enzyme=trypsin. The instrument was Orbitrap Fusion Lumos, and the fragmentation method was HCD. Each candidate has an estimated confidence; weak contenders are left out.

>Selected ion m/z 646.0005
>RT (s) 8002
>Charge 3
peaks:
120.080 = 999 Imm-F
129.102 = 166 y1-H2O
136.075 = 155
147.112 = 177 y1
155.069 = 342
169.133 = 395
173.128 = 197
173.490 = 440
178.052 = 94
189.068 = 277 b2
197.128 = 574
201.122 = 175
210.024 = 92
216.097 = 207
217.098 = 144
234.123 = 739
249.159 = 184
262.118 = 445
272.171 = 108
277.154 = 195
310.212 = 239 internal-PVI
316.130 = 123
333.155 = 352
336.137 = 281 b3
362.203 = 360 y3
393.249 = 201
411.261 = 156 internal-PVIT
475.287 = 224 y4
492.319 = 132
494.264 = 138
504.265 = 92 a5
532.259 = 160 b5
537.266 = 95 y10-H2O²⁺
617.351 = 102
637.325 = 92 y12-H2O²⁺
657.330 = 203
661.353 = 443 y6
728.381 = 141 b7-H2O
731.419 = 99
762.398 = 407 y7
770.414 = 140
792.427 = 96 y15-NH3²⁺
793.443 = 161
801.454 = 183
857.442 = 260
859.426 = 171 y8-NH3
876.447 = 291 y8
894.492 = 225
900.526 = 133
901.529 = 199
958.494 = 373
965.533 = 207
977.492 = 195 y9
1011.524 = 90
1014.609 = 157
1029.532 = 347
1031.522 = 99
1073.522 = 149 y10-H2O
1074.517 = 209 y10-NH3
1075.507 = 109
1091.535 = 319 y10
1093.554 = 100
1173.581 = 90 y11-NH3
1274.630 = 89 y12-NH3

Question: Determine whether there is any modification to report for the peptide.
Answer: Negative.

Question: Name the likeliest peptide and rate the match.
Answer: MGFPVITVNTNTGEISQK
Certainty: 99%

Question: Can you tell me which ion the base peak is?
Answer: mz=120.080; ion=Imm-F; description=the immonium ion of phenylalanine

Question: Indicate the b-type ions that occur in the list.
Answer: b2, b3 and b5.

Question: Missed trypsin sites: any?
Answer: No, none.

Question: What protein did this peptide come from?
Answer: Aminopeptidase N (Anpep, P97449), residues 547 to 564.